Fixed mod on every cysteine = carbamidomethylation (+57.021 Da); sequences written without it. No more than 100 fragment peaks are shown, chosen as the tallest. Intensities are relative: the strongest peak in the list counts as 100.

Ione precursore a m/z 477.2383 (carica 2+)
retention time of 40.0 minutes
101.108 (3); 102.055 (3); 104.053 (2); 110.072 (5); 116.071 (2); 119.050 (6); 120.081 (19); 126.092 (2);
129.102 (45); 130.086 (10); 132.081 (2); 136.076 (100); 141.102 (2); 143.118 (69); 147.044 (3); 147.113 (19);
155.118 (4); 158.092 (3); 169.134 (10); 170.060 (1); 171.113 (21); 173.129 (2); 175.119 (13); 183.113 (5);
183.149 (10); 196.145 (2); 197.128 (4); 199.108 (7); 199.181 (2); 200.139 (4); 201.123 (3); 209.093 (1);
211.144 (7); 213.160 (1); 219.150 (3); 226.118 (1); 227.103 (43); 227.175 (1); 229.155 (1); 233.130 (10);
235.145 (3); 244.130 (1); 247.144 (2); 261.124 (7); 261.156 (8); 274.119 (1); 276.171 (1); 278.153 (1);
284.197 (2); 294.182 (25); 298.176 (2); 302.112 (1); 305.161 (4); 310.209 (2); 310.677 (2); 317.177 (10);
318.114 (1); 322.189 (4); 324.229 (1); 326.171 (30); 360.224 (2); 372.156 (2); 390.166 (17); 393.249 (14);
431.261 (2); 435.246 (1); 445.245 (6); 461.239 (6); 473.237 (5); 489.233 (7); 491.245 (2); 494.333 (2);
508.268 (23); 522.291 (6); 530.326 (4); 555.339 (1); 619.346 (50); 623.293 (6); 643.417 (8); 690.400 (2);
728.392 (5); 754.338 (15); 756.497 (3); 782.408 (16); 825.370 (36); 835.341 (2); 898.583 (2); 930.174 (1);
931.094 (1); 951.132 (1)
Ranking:
* KAMDWFR (confident, 99%)
PTMs: none; Elemental formula: C44H64N12O10S; Calculated monoisotopic mass: 952.4589 Da; Precursor error: +3.3 ppm; Share of listed intensity explained: 17%; Backbone bonds with an ion: 6 of 6; Protein: Serine/threonine protein kinase (HMPREF9195_01334, A0AA87NMB4)
Peak identities: 175.12 y1, 322.19 y2, 508.27 y3, 623.29 y4, 754.34 y5, 825.37 y6, 200.14 b2, 158.09 y1-NH3, 305.16 y2-NH3, 491.25 y3-NH3, 183.11 b2-NH3, 101.11 a1, 104.05 imm M, 120.08 imm F
Probable co-eluting peptide: VPIIVAVNK, charge 2, m/z 476.81; its peaks: 147.11 y1, 197.13 b2, 261.16 y2, 360.22 y3, 431.26 y4, 643.42 y6, 756.50 y7

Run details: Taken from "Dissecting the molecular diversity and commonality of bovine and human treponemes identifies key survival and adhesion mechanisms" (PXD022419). Sample details: organism: Treponema pedis; material: cell pellet. Enzymatic digestion was performed using trypsin. Instrument = Q Exactive.